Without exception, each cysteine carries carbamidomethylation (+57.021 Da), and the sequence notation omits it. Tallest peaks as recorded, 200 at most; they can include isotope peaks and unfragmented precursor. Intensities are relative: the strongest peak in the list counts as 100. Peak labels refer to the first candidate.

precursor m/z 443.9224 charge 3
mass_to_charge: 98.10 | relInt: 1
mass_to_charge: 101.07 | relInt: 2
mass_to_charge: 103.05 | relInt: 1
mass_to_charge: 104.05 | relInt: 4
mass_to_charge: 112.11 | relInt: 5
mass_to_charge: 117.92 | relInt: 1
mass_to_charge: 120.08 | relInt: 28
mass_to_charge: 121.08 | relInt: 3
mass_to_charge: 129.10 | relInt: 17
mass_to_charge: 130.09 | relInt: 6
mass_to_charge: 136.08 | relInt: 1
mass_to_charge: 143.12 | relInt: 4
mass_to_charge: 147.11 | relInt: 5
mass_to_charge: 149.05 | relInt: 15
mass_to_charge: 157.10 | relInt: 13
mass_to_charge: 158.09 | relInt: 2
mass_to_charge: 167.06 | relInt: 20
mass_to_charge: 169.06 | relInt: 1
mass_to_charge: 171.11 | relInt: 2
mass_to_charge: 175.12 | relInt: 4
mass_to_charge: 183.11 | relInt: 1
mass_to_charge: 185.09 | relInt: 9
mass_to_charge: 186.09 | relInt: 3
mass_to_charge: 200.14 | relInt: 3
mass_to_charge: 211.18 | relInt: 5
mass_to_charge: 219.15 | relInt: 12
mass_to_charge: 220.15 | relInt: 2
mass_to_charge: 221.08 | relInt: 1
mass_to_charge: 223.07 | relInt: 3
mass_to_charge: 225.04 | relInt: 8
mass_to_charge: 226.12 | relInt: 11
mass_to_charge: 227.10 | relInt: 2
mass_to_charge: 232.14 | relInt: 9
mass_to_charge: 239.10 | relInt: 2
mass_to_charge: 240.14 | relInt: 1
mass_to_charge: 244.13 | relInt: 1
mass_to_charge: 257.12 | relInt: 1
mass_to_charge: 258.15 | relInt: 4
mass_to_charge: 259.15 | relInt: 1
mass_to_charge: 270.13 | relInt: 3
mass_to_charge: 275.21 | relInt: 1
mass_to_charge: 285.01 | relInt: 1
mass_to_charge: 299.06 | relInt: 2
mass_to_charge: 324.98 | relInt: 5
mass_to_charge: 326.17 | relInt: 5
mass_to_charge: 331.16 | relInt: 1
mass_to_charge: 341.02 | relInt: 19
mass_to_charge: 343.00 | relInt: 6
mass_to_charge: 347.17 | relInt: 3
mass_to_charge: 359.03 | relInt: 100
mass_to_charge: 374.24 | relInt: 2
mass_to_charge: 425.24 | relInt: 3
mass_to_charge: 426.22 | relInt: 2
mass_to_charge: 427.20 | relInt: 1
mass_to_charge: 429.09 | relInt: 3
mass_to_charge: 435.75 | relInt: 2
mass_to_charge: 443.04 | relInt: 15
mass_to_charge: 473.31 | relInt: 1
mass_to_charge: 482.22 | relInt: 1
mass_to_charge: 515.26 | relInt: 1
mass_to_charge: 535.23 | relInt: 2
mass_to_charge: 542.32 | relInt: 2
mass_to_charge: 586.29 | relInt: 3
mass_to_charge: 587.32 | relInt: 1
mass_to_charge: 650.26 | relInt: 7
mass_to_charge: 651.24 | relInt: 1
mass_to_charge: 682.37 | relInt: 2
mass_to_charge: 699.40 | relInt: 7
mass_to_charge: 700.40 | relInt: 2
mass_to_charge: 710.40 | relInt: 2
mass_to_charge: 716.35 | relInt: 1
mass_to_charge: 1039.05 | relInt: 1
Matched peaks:
y1 147.11
y3 374.24
y4 473.31
y6 699.40
y10 2+ 542.32
y1-H2O 129.10
y2-NH3 258.15
y6-NH3 682.37
b7-H2O 710.40
a2 219.15
immonium Q 101.07
immonium F 120.08
immonium F 13C 121.08
a2 13C 220.15
y2-NH3 13C 259.15
Proposed peptide: FVANAKPEVVQK
ID confidence: strong, 90%
Calculated monoisotopic mass: 1328.7452 Da; Error: +0.1 ppm; Explained intensity: 21%; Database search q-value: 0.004

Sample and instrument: The study covers Streptococcus pneumoniae TIGR4 and Streptococcus pneumoniae D39. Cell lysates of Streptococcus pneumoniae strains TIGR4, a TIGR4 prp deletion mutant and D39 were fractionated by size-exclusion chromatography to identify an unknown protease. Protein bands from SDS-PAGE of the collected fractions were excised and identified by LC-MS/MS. Sample conditions: strain: TIGR4; genotype: wild type; material: cell lysate; extract: size-exclusion fractions 4-5, >10 kDa, SDS-PAGE band. Digested with trypsin. Source instrument: Q Exactive HF.